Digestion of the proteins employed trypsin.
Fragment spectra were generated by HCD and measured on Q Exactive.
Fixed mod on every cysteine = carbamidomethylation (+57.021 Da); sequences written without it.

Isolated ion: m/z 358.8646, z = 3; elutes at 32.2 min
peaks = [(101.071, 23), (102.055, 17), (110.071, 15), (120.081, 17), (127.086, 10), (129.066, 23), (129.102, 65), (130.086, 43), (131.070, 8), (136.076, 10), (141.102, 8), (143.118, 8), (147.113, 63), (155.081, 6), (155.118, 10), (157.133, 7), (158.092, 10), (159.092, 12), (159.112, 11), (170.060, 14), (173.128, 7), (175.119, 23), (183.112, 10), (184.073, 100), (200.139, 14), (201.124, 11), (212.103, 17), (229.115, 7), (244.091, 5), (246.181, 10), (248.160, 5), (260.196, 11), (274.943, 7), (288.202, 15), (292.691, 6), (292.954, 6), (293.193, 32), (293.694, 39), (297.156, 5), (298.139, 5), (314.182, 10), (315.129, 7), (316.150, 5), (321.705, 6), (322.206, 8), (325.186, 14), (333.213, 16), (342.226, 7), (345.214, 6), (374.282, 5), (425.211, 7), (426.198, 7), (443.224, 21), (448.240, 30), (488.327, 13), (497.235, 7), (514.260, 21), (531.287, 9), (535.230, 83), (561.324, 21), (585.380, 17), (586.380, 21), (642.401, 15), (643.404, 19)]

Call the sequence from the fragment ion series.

The neutral mass calculated from the precursor m/z 358.8646 and charge 3+ is 1073.572 Da.

y ions read from the C-terminal end; the starting point is water plus a proton (19.018):
y1 147.113: +128.095 = K
y2 246.181: +99.068 = V
y3 333.213: +87.032 = S
y4 448.240: +115.027 = D
y5 561.324: +113.084 = L/I
Subtract the last y ion from the whole peptide (MH+): 513.26 = a gap (residues unknown)

b ladder as read from the N-terminus, with a proton (1.007) as the base:
b2 200.139: +199.132 = a gap, perhaps A + K
b3 314.182: +114.043 = N
b4 443.224: +129.042 = E
b5 514.260: +71.036 = A

So far the sequence reads {199.132}NEALDSVK, with masses in place of the unread parts. Leu and Ile weigh the same, so both are written L.

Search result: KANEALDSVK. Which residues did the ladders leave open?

Gap 199.132 -> KA (199.132)
Whole peptide: calculated 1073.572 Da, measured 1073.572.

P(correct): 0.99
Matched peaks: 102.055 [imm(E)], 129.102 [y1-H2O], 130.086 [y1-NH3], 147.113 [y1], 183.112 [b2-NH3], 200.139 [b2], 246.181 [y2], 297.156 [b3-NH3], 298.139 [internal LDS-H2O], 314.182 [b3], 315.129 [internal ANE], 316.150 [internal LDS], 333.213 [y3], 425.211 [b4-H2O], 426.198 [b4-NH3], 443.224 [b4], 448.240 [y4], 497.235 [b5-NH3], 514.260 [b5], 561.324 [y5]